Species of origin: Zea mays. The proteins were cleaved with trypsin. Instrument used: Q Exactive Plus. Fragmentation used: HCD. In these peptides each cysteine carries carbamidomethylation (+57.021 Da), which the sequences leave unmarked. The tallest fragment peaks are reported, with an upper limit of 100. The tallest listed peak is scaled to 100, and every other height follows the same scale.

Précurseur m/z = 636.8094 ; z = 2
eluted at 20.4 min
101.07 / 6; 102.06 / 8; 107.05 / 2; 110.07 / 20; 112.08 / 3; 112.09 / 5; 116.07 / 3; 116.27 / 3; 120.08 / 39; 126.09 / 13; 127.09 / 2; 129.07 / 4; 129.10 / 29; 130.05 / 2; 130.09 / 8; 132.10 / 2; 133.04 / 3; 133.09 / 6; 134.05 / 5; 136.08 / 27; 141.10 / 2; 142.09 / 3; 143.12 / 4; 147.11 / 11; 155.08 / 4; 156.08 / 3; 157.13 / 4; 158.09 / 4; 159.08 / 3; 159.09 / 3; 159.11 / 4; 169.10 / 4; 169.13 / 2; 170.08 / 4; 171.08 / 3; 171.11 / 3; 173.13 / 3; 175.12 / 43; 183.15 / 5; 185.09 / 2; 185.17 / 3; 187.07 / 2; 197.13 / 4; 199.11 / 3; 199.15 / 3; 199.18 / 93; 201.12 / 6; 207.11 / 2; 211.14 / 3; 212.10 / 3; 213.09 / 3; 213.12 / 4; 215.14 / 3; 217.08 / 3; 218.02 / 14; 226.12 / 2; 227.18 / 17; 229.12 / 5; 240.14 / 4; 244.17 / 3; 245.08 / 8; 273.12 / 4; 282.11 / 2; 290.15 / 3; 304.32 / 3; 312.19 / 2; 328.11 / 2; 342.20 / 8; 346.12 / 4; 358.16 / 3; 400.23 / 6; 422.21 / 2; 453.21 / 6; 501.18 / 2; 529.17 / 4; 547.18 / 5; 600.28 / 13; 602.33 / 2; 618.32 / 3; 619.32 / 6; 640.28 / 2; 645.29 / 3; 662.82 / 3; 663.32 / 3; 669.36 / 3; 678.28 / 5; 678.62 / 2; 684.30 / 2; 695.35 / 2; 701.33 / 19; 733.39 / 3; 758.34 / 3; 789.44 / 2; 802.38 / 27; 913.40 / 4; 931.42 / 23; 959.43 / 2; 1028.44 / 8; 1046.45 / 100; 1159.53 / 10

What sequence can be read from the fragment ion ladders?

The neutral mass of the precursor (m/z 636.8094, 2+) is 1271.604 Da.

Take water plus a proton (19.018) as the start and read the y series from the C-terminus:
y1 175.12: +156.10 = R
y2 290.15: +115.03 = D
y3 453.21: +163.06 = Y
y4 600.28: +147.07 = F
y5 701.33: +101.05 = T
y6 802.38: +101.05 = T
y7 931.42: +129.04 = E
y8 1046.45: +115.03 = D
y9 1159.53: +113.08 = L/I
Subtracting the last y ion from MH+: 113.08 = L/I

From the N-terminus, the b series, with one proton (1.007) as its origin:
b2 227.18: +226.17 = possibly L/I + L/I
b3 342.20: +115.02 = D

For the matched peptide, LIDETTFYDR, the calculated mass is 1271.603 Da. The steps do not tell L from I, so the letters chosen there are not shown by the ladders.

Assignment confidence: very high, 99%
Assignments:
1046.45 → y8
199.18 → a2
175.12 → y1
120.08 → imm F
802.38 → y6
136.08 → imm Y
931.42 → y7
701.33 → y5
227.18 → b2
600.28 → y4
1159.53 → y9
245.08 → int(DE)
102.06 → imm E
342.20 → b3
1028.44 → y8-H2O
453.21 → y3
201.12 → int(ID-CO)
229.12 → int(ID)
112.09 → imm R-NH3
346.12 → int(DET)
913.40 → y7-H2O
158.09 → y1-NH3
273.12 → y2-NH3
217.08 → int(DE-CO)
290.15 → y2
358.16 → int(IDE)
328.11 → int(DET-H2O)
684.30 → y5-NH3